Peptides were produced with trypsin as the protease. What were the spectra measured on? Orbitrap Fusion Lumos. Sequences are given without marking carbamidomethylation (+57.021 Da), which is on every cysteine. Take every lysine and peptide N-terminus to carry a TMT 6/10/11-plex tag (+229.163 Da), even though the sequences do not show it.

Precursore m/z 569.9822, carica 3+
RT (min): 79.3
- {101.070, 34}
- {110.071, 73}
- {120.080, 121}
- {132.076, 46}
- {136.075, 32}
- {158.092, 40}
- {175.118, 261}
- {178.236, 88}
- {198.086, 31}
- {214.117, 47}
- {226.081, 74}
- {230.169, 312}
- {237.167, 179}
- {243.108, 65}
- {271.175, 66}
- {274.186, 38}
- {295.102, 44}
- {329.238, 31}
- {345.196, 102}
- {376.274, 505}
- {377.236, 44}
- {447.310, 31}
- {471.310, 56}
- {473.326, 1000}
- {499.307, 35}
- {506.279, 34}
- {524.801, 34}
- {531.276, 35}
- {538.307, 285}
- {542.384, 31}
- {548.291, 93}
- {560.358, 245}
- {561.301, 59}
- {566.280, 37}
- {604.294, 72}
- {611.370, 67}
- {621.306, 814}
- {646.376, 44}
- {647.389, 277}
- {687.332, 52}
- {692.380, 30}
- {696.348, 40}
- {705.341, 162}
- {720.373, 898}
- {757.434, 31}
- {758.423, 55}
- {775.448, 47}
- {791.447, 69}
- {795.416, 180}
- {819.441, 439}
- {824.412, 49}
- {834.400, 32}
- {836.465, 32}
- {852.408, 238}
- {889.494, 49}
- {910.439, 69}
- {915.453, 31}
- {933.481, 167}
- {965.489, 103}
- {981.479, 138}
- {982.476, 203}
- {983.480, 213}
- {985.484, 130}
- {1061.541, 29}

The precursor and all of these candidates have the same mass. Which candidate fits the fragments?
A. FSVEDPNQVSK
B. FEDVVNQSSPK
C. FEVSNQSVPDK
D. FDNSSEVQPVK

It is B, FEDVVNQSSPK. Looking at matched b and y ions, we get 3 for A, 14 for B, 4 for C and 2 for D.

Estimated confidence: 0.99
Fragment assignments: {"101.07": "Q immonium", "120.08": "F immonium", "214.12": "internal-VN", "230.17": "intact tag", "237.17": "y2(2+)", "243.11": "internal-NQ", "376.27": "y1", "377.24": "b1", "473.33": "y2", "506.28": "b2", "560.36": "y3", "621.31": "b3", "647.39": "y4", "692.38": "a4", "720.37": "b4", "757.43": "y5-H2O", "758.42": "y5-NH3", "775.45": "y5", "791.45": "a5", "819.44": "b5", "889.49": "y6", "933.48": "b6", "1061.54": "b7"}